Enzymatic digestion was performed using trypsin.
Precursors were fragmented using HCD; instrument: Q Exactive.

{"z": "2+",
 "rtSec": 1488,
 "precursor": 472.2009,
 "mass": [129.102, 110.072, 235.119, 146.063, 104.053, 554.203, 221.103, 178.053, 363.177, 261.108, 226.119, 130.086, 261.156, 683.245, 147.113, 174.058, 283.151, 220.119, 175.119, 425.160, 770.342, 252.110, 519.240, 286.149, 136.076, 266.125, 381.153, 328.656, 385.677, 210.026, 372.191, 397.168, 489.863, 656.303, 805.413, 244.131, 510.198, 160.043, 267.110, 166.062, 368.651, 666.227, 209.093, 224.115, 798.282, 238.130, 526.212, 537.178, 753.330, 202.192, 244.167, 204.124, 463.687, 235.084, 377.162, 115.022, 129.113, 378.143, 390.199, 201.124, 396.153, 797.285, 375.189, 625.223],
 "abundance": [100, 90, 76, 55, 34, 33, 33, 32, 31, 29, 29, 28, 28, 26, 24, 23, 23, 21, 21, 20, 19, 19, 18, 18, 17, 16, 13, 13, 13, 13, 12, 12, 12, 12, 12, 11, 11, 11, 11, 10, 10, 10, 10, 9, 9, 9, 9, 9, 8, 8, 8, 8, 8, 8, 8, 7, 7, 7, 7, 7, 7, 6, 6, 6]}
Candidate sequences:
- [Acetyl]-MNHEENK 99%
Mods: acetylation on the N-terminus | Chemical formula: C37H58N12O15S | Precursor error: +0.8 ppm | Matched intensity: 56% | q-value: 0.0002 | Observed mass: 942.387 Da
Peak identities:
- 129.102: y1-H2O
- 110.072: immonium H
- 146.063: a1
- 104.053: immonium M
- 554.203: b4
- 130.086: y1-NH3
- 261.156: y2
- 683.245: b5
- 147.113: y1
- 174.058: b1
- 425.160: b3
- 770.342: y6
- 252.110: int. NH
- 519.240: y4
- 381.153: int. NHE
- 328.656: y5^2
- 385.677: y6^2
- 372.191: y3-H2O
- 397.168: a3
- 656.303: y5
- 244.131: y2-NH3
- 510.198: int. NHEE
- 267.110: int. HE
- 224.115: int. NH-CO
- 537.178: b4-NH3
- 463.687: parent-NH3^2
- 377.162: y6-NH3^2
- 378.143: int. HEE-H2O
- 390.199: y3
- 396.153: int. HEE
- 797.285: b6